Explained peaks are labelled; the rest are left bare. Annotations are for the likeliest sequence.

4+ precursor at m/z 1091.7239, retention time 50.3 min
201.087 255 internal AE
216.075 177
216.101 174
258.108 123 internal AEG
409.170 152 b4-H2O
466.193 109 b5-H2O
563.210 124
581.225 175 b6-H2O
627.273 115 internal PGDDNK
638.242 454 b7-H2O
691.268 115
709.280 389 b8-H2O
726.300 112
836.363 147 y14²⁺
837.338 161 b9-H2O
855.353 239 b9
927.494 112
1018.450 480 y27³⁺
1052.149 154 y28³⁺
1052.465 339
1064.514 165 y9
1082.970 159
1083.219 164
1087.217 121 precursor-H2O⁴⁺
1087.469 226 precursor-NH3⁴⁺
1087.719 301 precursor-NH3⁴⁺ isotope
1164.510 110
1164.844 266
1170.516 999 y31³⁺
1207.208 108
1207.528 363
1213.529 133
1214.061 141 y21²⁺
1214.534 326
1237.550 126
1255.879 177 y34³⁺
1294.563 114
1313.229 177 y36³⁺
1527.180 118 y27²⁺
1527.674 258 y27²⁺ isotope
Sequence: EPAEGDGAQPEETPGDDNKPDETQGKPEHDEPGAWEETFK
Certainty: 60%
Also possible: another sequence or form [40%]

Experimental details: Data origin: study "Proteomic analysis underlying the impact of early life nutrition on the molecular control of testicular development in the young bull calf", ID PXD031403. The biological material was derived from Bos taurus. Protein cleavage by trypsin. Recorded with HCD fragmentation (instrument: Q Exactive).